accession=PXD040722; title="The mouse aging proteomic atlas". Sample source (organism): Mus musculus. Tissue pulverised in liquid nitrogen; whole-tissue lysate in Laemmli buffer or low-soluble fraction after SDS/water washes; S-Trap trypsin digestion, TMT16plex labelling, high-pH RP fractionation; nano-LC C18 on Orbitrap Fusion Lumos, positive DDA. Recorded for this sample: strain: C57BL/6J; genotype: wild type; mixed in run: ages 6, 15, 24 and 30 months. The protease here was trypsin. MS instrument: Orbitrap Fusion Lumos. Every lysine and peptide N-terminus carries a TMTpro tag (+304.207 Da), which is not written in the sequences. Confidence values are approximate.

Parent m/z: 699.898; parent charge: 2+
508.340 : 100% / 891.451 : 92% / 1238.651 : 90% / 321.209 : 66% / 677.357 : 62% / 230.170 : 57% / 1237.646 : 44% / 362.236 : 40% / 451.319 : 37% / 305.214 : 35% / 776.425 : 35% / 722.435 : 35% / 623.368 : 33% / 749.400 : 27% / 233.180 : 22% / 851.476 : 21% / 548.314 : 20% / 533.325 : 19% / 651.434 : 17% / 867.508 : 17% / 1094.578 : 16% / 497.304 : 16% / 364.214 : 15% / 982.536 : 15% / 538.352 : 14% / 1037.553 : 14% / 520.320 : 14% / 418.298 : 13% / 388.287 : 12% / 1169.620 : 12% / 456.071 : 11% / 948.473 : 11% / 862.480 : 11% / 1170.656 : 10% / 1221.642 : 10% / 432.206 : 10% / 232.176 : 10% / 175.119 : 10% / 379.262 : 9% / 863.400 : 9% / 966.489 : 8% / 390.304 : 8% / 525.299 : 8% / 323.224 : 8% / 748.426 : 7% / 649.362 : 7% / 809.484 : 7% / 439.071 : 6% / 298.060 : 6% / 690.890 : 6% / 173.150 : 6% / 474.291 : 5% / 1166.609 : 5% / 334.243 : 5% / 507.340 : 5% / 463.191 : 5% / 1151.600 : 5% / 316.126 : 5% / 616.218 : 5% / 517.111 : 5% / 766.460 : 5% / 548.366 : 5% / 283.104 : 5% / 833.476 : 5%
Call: GWEVDGK [99%]
Modifications: only the fixed ones | Protein: Starch-binding domain-containing protein 1 (Stbd1, Q8C7E7) | Species: Mus musculus | Measured neutral mass: 1397.781 Da | Stretches of unproven order: none
Explained peaks: 451.32 [y1], 508.34 [y2], 623.37 [y3], 722.44 [y4], 851.48 [y5], 1037.55 [y6], 362.24 [b1], 548.31 [b2], 677.36 [b3], 776.43 [b4], 891.45 [b5], 948.47 [b6], 334.24 [a1], 520.32 [a2], 649.36 [a3], 748.43 [a4], 690.89 [precursor-H2O^2+], 316.13 [internal WE], 305.21 [intact tag]